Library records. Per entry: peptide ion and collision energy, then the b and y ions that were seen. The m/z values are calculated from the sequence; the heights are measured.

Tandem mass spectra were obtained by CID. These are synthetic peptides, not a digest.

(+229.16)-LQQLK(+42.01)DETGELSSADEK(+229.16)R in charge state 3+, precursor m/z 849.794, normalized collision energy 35
266.692 50 y2 2+
331.213 290 y3 2+
343.254 130 b1
388.727 30 y4 2+
441.784 20 b5 2+
471.313 190 b2
499.298 10 b6 2+
511.277 70 y7 2+
532.377 80 y2
563.819 40 b7 2+
567.819 230 y8 2+
599.371 150 b3
614.343 30 b8 2+
632.341 70 y9 2+
642.854 20 b9 2+
660.852 100 y10 2+
661.419 420 y3
707.375 30 b10 2+
711.375 200 y11 2+
712.456 260 b4
763.917 50 b11 2+
776.446 999 y4
807.433 130 b12 2+
833.410 140 y13 2+
882.561 330 b5
886.467 10 b14 2+
918.463 250 y14 2+
934.516 80 y6
943.981 40 b15 2+
975.005 120 y15 2+
997.588 619 b6
1021.548 250 y7
1039.034 100 y16 2+
1103.063 150 y17 2+
1126.631 190 b7
1134.632 80 y8
1187.131 240 b17 2+
1227.678 70 b8
1263.674 10 y9
1284.700 40 b9
1320.696 30 y10
1413.742 150 b10
1421.743 40 y11
1526.826 30 b11
1550.786 40 y12
1665.813 30 y13
1835.918 10 y14
1886.954 100 b15

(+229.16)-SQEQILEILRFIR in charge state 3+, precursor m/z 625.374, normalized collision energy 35
175.119 17 y1
288.203 50 y2
296.190 67 y4 2+
317.202 83 b1
352.732 33 y5 2+
409.274 599 y6 2+
435.271 250 y3
445.261 266 b2
473.795 33 y7 2+
530.337 117 y8 2+
574.303 649 b3
586.879 50 y9 2+
591.373 100 y4
650.909 383 y10 2+
702.362 916 b4
704.457 83 y5
715.430 117 y11 2+
720.425 649 b10 2+
779.459 300 y12 2+
793.959 949 b11 2+
815.446 666 b5
817.541 83 y6
850.501 999 b12 2+
928.530 150 b6
946.583 50 y7
1057.573 333 b7
1059.667 83 y8
1170.657 33 b8
1283.741 33 b9

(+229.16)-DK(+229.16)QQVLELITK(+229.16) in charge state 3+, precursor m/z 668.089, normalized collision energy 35
345.197 70 b1
376.276 140 y1
415.760 50 b3 2+
477.323 420 y2
479.790 240 b4 2+
529.324 460 b5 2+
585.866 330 b6 2+
586.876 190 y8 2+
590.407 340 y3
650.906 999 y9 2+
702.455 20 b2
703.492 220 y4
706.929 869 b8 2+
763.471 360 b9 2+
813.995 70 b10 2+
829.534 130 y10 2+
830.514 30 b3
832.534 190 y5
945.618 140 y6
958.572 10 b4
1044.687 30 y7
1057.641 20 b5
1170.725 10 b6

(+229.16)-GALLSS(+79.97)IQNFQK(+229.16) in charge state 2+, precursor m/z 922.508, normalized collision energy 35
287.192 90 b1
358.229 340 b2
376.276 410 y1
471.313 739 b3
504.334 230 y2
584.397 999 b4
587.297 20 y7 2+
630.813 10 y8 2+
651.403 380 y3
671.429 529 b5
687.355 20 y9 2+
765.446 589 y4
779.416 70 y11 2+
838.427 140 b6
893.504 989 y5
951.511 20 b7
1006.588 969 y6
1079.570 220 b8
1173.587 210 y7
1193.613 140 b9
1260.619 230 y8
1340.681 150 b10
1373.703 150 y9
1468.740 210 b11
1486.787 130 y10
1557.824 50 y11

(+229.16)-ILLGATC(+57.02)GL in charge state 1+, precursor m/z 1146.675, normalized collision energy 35
343.254 190 b1
349.154 20 y3
450.202 30 y4
456.338 589 b2
569.422 799 b3
578.260 40 y6
626.444 669 b4
691.344 90 y7
697.481 999 b5
798.529 819 b6
804.428 220 y8
958.559 589 b7
1015.581 619 b8

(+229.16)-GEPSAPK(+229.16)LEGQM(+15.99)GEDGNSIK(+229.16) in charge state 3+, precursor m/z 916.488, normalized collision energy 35
376.276 250 y1
416.234 500 b2
563.337 125 b7 2+
619.879 250 b8 2+
671.356 250 b5
684.400 749 b9 2+
747.456 999 y5
776.940 250 b11 2+
862.483 250 y6
1001.004 874 b15 2+
1039.054 250 y15 2+
1048.547 125 y8
1166.615 500 y18 2+

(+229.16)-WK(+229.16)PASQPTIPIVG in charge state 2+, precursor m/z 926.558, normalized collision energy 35
385.245 77 y4
578.848 108 b6 2+
677.898 246 b8 2+
696.429 31 y7
734.440 999 b9 2+
773.507 61 b2
782.966 61 b10 2+
839.508 307 b11 2+
889.042 400 b12 2+
1028.629 15 b5
1079.609 15 y11
1156.688 123 b6
1354.788 15 b8
1467.872 261 b9